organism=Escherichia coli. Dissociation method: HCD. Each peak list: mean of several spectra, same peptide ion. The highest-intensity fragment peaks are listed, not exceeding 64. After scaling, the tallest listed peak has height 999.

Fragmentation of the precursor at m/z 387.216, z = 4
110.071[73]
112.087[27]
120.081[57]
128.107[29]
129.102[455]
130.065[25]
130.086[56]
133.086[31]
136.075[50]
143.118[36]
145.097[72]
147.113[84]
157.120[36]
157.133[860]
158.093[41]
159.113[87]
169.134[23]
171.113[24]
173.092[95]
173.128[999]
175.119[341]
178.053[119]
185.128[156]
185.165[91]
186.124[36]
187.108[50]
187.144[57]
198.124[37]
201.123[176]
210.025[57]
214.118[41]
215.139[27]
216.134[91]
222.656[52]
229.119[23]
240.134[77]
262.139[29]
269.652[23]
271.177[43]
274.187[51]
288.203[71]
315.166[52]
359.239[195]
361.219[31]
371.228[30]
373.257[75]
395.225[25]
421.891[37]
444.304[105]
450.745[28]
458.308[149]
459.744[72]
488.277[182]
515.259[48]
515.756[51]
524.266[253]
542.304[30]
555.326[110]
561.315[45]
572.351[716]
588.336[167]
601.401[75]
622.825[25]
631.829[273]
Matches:
#1 AIVSKEEMVDRIR, probability 0.99
Molecular formula: C65H116N20O21S
Calculated mass: 1544.8345 Da
Share of listed intensity explained: 33%
Cleavages seen: 9 of 12
Source protein: 2-methylisocitrate lyase (prpB, P77541)
Protein's organism: Escherichia coli
Residues whose order the peaks leave open: A1-I2, M8-D10
Fragment annotation:
110.071[73] (none)
112.087[27] (Imm-R-NH3)
120.081[57] (none)
128.107[29] (none)
129.102[455] (none)
130.065[25] (none)
130.086[56] (none)
133.086[31] (none)
136.075[50] (none)
143.118[36] (none)
145.097[72] (none)
147.113[84] (none)
157.120[36] (none)
157.133[860] (a2)
158.093[41] (y1-NH3)
159.113[87] (none)
169.134[23] (none)
171.113[24] (none)
173.092[95] (none)
173.128[999] (none)
175.119[341] (y1)
178.053[119] (none)
185.128[156] (b2)
185.165[91] (none)
186.124[36] (none)
187.108[50] (none)
187.144[57] (none)
198.124[37] (none)
201.123[176] (none)
210.025[57] (none)
214.118[41] (none)
215.139[27] (none)
216.134[91] (none)
222.656[52] (y3++)
229.119[23] (none)
240.134[77] (none)
262.139[29] (none)
269.652[23] (none)
271.177[43] (y2-NH3)
274.187[51] (none)
288.203[71] (y2)
315.166[52] (none)
359.239[195] (none)
361.219[31] (none)
371.228[30] (b4)
373.257[75] (none)
395.225[25] (y6++)
421.891[37] (none)
444.304[105] (y3)
450.745[28] (none)
458.308[149] (none)
459.744[72] (y7++)
488.277[182] (none)
515.259[48] (y8-H2O++)
515.756[51] (y8-NH3++)
524.266[253] (y8++)
542.304[30] (y4-NH3)
555.326[110] (none)
561.315[45] (none)
572.351[716] (none)
588.336[167] (none)
601.401[75] (none)
622.825[25] (y10-H2O++)
631.829[273] (y10++)